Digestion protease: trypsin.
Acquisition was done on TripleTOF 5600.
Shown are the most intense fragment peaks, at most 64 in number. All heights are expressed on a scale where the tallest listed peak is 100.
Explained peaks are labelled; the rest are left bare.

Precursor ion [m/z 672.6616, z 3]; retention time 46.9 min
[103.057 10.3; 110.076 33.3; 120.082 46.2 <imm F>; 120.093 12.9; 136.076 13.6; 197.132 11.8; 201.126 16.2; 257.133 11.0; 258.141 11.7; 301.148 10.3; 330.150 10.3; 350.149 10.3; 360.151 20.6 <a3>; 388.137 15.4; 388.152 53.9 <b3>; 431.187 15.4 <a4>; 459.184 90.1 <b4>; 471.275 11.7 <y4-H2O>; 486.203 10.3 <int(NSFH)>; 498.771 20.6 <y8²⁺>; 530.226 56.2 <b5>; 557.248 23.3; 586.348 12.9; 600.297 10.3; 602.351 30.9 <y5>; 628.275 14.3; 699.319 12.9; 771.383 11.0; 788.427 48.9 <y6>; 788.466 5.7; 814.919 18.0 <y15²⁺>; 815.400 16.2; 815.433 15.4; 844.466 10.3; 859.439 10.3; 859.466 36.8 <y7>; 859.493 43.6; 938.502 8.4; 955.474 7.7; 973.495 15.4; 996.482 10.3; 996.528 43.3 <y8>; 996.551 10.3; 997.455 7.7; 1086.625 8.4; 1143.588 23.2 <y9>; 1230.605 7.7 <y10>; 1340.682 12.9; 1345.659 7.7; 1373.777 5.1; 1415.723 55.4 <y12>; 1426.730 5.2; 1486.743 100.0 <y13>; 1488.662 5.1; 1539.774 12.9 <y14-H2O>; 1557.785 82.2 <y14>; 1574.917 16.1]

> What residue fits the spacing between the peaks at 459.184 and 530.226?
Observed 71.042, residue mass 71.037, matched to alanine (A).

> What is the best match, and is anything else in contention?
(-17.03)-QEFAAAANSFHAWLQSVR, probability 99%

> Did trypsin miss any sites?
Zero missed sites.

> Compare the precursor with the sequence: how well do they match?
Against the calculated m/z of 672.6623, the error is -1.0 ppm.